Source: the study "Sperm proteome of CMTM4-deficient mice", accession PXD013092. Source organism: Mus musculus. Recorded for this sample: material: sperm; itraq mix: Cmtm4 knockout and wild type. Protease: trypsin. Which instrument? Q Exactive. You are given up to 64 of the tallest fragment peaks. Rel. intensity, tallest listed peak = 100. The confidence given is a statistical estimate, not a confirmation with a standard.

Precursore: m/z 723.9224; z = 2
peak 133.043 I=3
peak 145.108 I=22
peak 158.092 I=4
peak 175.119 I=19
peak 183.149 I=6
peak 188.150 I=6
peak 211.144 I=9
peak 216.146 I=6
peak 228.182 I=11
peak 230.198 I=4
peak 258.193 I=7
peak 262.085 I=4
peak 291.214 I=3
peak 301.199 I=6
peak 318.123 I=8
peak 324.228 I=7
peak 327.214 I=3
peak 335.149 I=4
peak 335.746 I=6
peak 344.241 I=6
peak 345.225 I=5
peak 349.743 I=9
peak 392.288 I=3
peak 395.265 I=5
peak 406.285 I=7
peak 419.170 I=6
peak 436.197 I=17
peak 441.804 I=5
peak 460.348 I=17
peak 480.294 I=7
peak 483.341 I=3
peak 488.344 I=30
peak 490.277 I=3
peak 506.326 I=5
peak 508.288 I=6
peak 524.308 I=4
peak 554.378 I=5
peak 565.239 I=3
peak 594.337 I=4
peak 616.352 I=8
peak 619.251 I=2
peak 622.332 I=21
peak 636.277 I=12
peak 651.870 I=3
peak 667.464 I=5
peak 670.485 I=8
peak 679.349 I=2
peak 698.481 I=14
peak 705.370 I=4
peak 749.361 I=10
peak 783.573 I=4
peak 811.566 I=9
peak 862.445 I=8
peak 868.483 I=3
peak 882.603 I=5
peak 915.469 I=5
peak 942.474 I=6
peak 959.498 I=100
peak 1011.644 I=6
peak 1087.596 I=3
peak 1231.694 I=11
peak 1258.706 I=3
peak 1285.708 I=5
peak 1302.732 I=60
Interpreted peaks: 175.119: y1 +R | 335.149: y2 +C[Carbamidomethyl] | 436.197: y3 +T | 565.239: y4 +E | 636.277: y5 +A | 749.361: y6 +I | 862.445: y7 +I | 959.498: y8 +P | 1231.694: y9 +K[iTRAQ4plex] | 616.352: y9 2+ | 216.146: b1 +[iTRAQ4plex]-A | 488.344: b2 +K[iTRAQ4plex] | 698.481: b4 +PI | 811.566: b5 +I | 406.285: b5 2+ | 882.603: b6 +A | 441.804: b6 2+ | 1011.644: b7 +E | 506.326: b7 2+ | 158.092: y1-NH3 | 318.123: y2-NH3 | 419.170: y3-NH3 | 619.251: y5-NH3 | 942.474: y8-NH3 | 188.150: a1 | 460.348: a2 | 670.485: a4 | 783.573: a5 | 183.149: int(PI-CO) | 211.144: int(PI) | 262.085: int(TC[Carbamidomethyl]) | 324.228: int(PII) | 395.265: int(PIIA) | 483.341: int(K[iTRAQ4plex]PI) | 524.308: int(PIIAE) | 133.043: immonium C(cam) | 145.108: tag ion
Shortlist: {"[iTRAQ4plex]-AK[iTRAQ4plex]PIIAETC[Carbamidomethyl]R": "confident, 99%"}
PTMs: an iTRAQ 4-plex tag on the N-terminus, an iTRAQ 4-plex tag on K2 and carbamidomethylation on C9; Precursor error: +2.4 ppm; Intensity explained: 67%; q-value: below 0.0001; Source protein: Protein FAM24A (Fam24a, Q8CF27); Location: 61-70; Species: Mus musculus; Neutral mass: 1445.830 Da